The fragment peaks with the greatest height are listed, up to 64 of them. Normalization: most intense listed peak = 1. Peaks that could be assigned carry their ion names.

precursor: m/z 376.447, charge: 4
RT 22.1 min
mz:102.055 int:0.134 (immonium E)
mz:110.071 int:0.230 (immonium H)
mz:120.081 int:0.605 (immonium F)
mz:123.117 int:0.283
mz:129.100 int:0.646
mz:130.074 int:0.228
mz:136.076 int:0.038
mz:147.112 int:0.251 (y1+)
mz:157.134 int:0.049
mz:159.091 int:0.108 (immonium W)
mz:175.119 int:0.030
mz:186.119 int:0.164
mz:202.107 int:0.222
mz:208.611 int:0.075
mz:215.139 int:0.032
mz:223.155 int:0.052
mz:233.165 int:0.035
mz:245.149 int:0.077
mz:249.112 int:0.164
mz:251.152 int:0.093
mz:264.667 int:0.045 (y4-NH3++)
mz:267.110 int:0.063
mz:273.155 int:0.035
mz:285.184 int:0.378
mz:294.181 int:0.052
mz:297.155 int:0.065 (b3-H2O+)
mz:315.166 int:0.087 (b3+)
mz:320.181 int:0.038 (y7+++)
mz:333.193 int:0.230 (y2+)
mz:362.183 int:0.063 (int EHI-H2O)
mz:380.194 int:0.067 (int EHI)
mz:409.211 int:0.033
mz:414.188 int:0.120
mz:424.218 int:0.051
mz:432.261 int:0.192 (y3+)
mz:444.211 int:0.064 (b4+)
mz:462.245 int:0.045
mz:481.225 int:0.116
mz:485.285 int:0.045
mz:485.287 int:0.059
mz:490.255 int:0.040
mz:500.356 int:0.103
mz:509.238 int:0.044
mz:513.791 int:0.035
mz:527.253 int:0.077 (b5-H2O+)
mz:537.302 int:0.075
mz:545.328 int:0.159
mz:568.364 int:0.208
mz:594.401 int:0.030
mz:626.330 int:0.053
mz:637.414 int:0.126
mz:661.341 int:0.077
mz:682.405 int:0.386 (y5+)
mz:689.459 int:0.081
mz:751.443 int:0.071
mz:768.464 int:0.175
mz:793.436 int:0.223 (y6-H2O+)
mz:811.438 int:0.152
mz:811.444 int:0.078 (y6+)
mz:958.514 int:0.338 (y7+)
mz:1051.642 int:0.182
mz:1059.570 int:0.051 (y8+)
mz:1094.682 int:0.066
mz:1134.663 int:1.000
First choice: GKEETFEHIVWK, probability 99%
Modifications: none
Elemental formula: C70H103N17O20
Calculated mass: 1501.7565 Da
Bond coverage: 8 of 11
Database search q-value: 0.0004
Order not fixed by the main ion series: G1-E3, H8-I9

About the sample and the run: Peptides were produced with trypsin as the protease.